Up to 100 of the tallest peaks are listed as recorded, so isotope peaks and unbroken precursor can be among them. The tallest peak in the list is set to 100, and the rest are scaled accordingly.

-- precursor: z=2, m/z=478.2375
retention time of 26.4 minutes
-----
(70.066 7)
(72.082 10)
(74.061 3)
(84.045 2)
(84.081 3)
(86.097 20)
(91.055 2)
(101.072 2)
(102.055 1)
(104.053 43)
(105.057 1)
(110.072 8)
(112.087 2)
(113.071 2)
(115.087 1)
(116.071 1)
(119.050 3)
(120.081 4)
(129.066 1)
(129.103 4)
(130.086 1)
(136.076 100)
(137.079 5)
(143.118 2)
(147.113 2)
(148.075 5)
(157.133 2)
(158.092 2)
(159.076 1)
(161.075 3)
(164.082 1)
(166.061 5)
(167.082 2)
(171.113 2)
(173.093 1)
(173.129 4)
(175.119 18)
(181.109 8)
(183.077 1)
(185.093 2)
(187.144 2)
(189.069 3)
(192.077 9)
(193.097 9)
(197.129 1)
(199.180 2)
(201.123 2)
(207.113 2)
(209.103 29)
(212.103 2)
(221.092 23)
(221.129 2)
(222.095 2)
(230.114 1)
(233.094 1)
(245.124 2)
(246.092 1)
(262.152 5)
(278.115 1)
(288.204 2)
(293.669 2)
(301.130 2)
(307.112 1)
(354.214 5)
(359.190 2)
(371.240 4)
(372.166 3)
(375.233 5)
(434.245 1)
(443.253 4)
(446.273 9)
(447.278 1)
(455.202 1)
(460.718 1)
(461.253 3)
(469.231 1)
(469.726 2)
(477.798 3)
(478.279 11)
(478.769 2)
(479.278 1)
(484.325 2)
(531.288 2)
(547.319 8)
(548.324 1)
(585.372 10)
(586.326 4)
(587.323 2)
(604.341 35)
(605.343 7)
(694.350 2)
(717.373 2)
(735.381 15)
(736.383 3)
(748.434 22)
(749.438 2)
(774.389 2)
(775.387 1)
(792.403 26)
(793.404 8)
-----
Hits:
- YGMGTAISR (99%)
Modifications: none | Formula: C40H66N12O13S | Precursor mass error: +1.2 ppm | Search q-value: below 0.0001 | From protein: Pyruvate dehydrogenase E1 component subunit alpha (pdhA, Q1D8Y8) | Species: Myxococcus xanthus | Stretches of unproven order: none
Ions assigned:
136.076,imm. Y
104.053,imm. M
604.341,y6
792.403,y8
221.092,b2
86.097,imm. L/I
175.119,y1
735.381,y7
446.273,y4
193.097,a2
793.404,y8 13C
547.319,y5
605.343,y6 13C
262.152,y2
137.079,imm. Y 13C
375.233,y3
173.129,internal IS-CO
586.326,y6-H2O
74.061,imm. T
736.383,y7 13C
189.069,internal GM
161.075,internal GM-CO
245.124,y2-NH3
774.389,y8-H2O
158.092,y1-NH3
201.123,internal IS
469.726,parent-NH3^2+
359.190,y7-H2O^2+
112.087,imm. R-NH3
222.095,b2 13C
717.373,y7-H2O
212.103,internal GTA-H2O
293.669,y6-H2O^2+
775.387,y8-H2O 13C
469.231,parent-H2O^2+
159.076,internal GT
548.324,y5 13C
173.093,internal TA
246.092,internal GMG
447.278,y4 13C
230.114,internal GTA
105.057,imm. M 13C
Probably mixed in: AHYTIPVR, 2+, precursor 478.77. Ions: b2 209.103, y3 371.240, b3 372.166, y4 484.325, y5 585.372, y6 748.434

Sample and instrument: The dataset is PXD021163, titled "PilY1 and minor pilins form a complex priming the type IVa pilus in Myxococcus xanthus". Sample origin: Myxococcus xanthus DK 1622. Sample conditions: strain: DK1622 derivative. Proteins were digested with trypsin. These spectra were measured on Q Exactive.